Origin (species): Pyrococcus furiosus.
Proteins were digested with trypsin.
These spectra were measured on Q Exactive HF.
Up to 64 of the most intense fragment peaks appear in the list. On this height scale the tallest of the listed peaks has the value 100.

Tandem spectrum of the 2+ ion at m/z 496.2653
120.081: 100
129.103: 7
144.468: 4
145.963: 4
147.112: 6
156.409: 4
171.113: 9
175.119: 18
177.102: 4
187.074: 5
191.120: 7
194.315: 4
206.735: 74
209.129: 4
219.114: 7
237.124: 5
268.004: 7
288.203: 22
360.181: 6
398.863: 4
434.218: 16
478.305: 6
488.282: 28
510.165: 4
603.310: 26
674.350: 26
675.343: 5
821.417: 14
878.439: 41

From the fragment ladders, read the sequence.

For the precursor at m/z 496.2653 in charge state 2+, the neutral mass is 990.516 Da.

Reading from the C-terminal end, the y series starts at water plus a proton (19.018):
y1 175.119: +156.101 = R
y2 288.203: +113.084 = L/I
y4 488.282: +200.079 = a gap that fits A + E, or C + P (order open)
y5 603.310: +115.028 = D
y6 674.350: +71.040 = A
y7 821.417: +147.067 = F
y8 878.439: +57.022 = G
Last y -> MH+ (whole peptide): 113.08 = L/I

Putting the steps together: LGFAD{200.079}LR. This is not a full sequence. Any L could be I.

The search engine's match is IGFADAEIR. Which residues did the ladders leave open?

200.079 Da is AE, whose residues add up to 200.080.
The peptide's calculated mass is 990.513 Da.

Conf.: very high
Fragment assignments: immonium F 120.081 | b2 171.113 | y1 175.119 | internal-FA-CO 191.120 | internal-FA 219.114 | y2 288.203 | y4 488.282 | y5 603.310 | y6 674.350 | y7 821.417 | y8 878.439